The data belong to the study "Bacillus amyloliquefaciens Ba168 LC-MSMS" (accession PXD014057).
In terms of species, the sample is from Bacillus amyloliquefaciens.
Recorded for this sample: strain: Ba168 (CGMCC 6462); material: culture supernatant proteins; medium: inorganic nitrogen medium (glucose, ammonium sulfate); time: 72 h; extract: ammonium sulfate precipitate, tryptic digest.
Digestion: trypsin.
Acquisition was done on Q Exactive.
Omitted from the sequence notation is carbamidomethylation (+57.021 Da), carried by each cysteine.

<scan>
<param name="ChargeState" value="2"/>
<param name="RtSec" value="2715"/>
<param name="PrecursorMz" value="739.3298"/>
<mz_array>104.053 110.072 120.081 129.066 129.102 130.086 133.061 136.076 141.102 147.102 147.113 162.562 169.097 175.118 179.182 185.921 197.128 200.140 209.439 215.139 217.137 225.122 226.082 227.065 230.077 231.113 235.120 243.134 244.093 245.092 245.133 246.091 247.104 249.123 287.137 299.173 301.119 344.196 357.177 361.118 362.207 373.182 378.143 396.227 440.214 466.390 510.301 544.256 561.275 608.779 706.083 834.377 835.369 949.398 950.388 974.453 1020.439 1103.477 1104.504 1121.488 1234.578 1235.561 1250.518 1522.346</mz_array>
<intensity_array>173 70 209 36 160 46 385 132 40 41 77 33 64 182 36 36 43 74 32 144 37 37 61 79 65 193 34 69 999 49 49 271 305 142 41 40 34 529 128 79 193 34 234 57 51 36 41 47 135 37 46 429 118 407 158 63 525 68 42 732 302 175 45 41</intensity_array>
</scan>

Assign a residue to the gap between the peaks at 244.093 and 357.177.
The residue mass of leucine or isoleucine (L/I) is 113.084, which matches the gap of 113.084.

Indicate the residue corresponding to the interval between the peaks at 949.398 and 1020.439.
The gap is 71.041, which matches alanine (A), residue mass 71.037.

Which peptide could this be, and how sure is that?
DQLTADGSEWAER
How sure: 99%

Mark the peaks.
y1	175.118
int(LT-H2O)	197.128
int(LT)	215.139
b2-H2O	226.082
b2-NH3	227.065
b2	244.093
y2-NH3	287.137
b3	357.177
b4-H2O	440.214
y4-NH3	544.256
y4	561.275
y11-H2O^2+	608.779
y7	834.377
y8	949.398
y9	1020.439
b10	1103.477
y10	1121.488
y11	1234.578

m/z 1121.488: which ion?
That peak, m/z 1121.488, is y10: the last 10 residues (TADGSEWAER), charge 1+.

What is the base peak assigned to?
At m/z 244.093 the ion is b2, which denotes the first 2 residues (DQ), charge 1+.

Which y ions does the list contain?
y1, y4, y7, y8, y9, y10 and y11.

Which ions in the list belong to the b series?
b2, b3 and b10.